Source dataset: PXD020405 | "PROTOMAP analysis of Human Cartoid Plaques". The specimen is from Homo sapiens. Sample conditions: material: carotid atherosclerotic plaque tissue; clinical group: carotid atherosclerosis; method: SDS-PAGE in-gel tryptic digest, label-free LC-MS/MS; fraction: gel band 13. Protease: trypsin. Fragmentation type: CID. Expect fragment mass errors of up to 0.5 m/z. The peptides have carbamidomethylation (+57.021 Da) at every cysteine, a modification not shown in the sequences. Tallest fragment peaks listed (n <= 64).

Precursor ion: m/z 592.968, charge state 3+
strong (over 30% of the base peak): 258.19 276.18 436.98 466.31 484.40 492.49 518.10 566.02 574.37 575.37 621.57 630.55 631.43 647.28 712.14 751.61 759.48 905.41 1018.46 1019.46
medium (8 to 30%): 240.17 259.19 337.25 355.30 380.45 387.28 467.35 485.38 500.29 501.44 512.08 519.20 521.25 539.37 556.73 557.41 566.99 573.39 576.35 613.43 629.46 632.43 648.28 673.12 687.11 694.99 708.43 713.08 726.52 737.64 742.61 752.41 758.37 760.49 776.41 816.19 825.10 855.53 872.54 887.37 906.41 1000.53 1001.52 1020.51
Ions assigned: y4 518.10, y4 M+1 519.20, b9(2+) 566.02, b5 or y5-H2O 629.46, b10(2+) 630.55, y10(2+) 631.43, y5 647.28, y5 M+1 648.28, b12(2+) 758.37, b13(2+) 816.19
Putative IDs: {"RMIDLMEQLEKQDK": 0.85}
Calculated mass: 1775.8910 Da
Matched intensity: 23%
Bond coverage: 5 of 13
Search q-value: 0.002
From protein: Isoform 3 of Unconventional myosin-Va (MYO5A, Q9Y4I1-3)
Residues: 1436-1449
Neutral mass: 1775.882 Da